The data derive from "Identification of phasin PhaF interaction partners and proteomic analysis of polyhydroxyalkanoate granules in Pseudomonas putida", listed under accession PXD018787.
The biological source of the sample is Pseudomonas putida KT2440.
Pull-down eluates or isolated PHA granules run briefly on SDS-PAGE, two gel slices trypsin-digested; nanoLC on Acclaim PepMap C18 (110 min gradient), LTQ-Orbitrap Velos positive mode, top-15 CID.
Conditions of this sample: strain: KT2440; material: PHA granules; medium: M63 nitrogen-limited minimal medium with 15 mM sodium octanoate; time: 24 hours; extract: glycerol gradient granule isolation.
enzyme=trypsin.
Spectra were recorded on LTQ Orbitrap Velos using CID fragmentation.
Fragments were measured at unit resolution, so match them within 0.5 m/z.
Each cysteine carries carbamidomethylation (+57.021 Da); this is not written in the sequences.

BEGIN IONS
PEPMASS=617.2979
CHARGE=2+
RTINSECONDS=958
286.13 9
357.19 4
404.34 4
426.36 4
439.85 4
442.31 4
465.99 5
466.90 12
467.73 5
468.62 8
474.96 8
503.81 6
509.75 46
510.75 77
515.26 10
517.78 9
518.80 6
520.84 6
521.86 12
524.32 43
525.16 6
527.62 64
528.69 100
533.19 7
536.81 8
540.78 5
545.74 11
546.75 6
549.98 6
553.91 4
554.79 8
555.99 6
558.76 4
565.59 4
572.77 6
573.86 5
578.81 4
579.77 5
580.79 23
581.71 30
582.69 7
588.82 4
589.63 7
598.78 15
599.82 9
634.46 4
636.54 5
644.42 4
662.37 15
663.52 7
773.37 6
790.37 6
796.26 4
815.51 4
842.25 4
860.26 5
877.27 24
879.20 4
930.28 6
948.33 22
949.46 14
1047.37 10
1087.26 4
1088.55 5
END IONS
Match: GEVASQEEKEK 99%
Mods: none
Chemical formula: C50H84N14O22
Precursor mass error: -5.8 ppm
Share of listed intensity explained: 24%
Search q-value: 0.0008
From protein: Potassium binding protein Kbp (ygaU, Q88R76)
Residues: 56-66
Organism: Pseudomonas putida
Observed mass: 1232.581 Da
Residues the ladder does not order: E8-K11
Peak identities:
b3	286.13
b4	357.19
y8^2	474.96
y4-H2O or y9-H2O^2	515.26
y9^2	524.32
y4	533.19
y10^2	588.82
y5	662.37
y5 isotope	663.52
y6	790.37
y7-NH3	860.26
y7	877.27
y8	948.33
y8 isotope	949.46
y9	1047.37